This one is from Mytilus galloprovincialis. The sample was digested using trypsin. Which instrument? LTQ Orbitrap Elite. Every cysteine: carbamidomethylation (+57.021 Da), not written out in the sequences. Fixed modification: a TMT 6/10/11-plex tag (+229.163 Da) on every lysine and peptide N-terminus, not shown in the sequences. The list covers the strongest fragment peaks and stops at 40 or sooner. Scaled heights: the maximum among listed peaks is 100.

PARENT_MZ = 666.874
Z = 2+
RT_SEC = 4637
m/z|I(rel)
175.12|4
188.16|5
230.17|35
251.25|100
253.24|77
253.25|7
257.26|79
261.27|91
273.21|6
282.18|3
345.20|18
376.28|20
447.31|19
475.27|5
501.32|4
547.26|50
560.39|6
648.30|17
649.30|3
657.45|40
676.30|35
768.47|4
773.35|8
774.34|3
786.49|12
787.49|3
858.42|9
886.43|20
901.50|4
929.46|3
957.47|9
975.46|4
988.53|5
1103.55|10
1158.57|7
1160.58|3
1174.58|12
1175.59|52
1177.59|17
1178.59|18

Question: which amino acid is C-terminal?
Lysine, written K.

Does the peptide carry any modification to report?
None.

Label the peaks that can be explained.
* 376.28 = y1
* 447.31 = y2
* 560.39 = y3
* 657.45 = y4
* 786.49 = y5
* 345.20 = b1
* 547.26 = b3
* 676.30 = b4
* 773.35 = b5
* 886.43 = b6
* 957.47 = b7
* 648.30 = a4
* 282.18 = int(PLA)
* 230.17 = cleaved tag

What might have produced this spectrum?
DSDEPLAK 0.99

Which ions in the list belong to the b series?
b1, b3, b4, b5, b6 and b7.

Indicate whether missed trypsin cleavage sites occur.
The peptide contains none.